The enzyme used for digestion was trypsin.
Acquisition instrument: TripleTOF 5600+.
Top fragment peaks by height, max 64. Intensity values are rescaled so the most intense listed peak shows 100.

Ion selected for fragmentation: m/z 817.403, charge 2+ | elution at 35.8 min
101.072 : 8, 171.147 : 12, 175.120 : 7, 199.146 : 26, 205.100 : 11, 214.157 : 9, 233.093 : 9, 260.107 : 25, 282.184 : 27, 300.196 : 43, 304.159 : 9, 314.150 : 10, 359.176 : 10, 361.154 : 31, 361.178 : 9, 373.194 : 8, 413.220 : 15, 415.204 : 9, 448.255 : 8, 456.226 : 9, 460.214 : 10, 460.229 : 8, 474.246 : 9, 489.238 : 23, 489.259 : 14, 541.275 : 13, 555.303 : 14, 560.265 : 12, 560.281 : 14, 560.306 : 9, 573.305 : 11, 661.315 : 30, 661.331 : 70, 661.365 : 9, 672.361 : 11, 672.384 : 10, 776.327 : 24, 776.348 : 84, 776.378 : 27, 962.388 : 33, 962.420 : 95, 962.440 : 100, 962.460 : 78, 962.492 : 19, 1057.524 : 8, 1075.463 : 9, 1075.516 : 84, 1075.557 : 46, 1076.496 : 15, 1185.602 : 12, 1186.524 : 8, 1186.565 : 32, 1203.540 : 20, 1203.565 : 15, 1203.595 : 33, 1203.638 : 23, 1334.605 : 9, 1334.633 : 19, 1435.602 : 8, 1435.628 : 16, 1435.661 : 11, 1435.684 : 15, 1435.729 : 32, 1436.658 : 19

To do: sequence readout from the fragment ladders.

The precursor m/z of 817.403 at charge 2+ translates to a neutral mass of 1632.791 Da.

y ladder, read from the C-terminal end, beginning with water plus a proton (19.018):
y1 175.120: +156.102 = R
y2 304.159: +129.039 = E
y4 489.238: +185.079 = a gap that could be A + N, or G + Q
y5 560.281: +71.043 = A
y6 661.331: +101.050 = T
y7 776.348: +115.017 = D
y8 962.440: +186.092 = W
y9 1075.516: +113.076 = L/I
y10 1203.565: +128.049 = Q
y11 1334.605: +131.040 = M
y12 1435.661: +101.056 = T
Mass difference, last y ion to MH+: 198.14 = maybe V + V

The b ladder begins at 1.007 (a proton) and is read from the N-terminus:
b2 199.146: +198.139 = maybe V + V
b3 300.196: +101.050 = T
b? 672.384: +372.188 = unidentified residues

These steps get as far as {198.139}TMQLWDTA{185.079}ER, leaving the gaps open. Mass does not tell L from I, so L stands for either.

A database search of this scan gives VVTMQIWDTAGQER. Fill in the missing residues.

198.139: VV, 198.137 by calculation
185.079: GQ, 185.080 by calculation
Its calculated mass is 1632.793 Da, and the precursor gives 1632.791.

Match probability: 0.99
Annotated peaks: 101.072 -> Q immonium, 171.147 -> a2, 175.120 -> y1, 199.146 -> b2, 260.107 -> internal MQ, 282.184 -> b3-H2O, 300.196 -> b3, 304.159 -> y2, 361.154 -> internal TMQ, 373.194 -> internal MQI, 413.220 -> b4-H2O, 489.238 -> y4, 541.275 -> b5-H2O, 560.281 -> y5, 661.331 -> y6, 672.384 -> b6, 776.348 -> y7, 962.440 -> y8, 1057.524 -> y9-H2O, 1075.516 -> y9, 1186.565 -> y10-NH3, 1203.565 -> y10, 1334.605 -> y11, 1435.661 -> y12